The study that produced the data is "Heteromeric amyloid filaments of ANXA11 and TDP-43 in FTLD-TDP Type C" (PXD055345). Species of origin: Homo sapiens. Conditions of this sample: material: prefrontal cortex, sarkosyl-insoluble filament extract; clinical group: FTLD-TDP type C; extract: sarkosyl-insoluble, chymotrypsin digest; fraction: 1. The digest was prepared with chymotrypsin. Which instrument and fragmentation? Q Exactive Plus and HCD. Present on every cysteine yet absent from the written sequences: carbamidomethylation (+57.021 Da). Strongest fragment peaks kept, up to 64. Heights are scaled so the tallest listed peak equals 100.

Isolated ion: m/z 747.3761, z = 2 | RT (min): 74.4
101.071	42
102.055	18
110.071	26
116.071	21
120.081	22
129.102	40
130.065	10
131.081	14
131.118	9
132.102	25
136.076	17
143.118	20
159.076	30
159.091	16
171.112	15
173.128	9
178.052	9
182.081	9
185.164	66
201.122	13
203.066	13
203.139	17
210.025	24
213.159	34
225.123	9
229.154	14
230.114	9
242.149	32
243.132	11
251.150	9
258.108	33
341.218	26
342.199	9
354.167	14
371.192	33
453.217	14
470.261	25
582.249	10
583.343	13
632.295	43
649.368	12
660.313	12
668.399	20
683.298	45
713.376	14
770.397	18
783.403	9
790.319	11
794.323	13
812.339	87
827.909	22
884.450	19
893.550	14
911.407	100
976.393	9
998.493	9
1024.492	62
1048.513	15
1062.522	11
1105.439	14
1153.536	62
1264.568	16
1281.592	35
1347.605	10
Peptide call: VLQELVETERDY (99%)
Formula: C65H104N16O24 | Theoretical neutral mass: 1492.7409 Da | Mass error: -2.2 ppm | Organism: Homo sapiens
Matched peaks:
imm(Q)	101.071
imm(E)	102.055
imm(Y)	136.076
y1	182.081
a2	185.164
b2	213.159
internal EL-18	225.123
internal QE-28	230.114
internal LQ	242.149
internal EL	243.132
internal QE	258.108
b3	341.218
internal ELV	342.199
internal LQE	371.192
b4	470.261
y4	582.249
b5	583.343
y10-18(2+)	632.295
y5	683.298
y6-18	794.323
y6	812.339
y7	911.407
y8	1024.492
y9	1153.536
y10-17	1264.568
y10	1281.592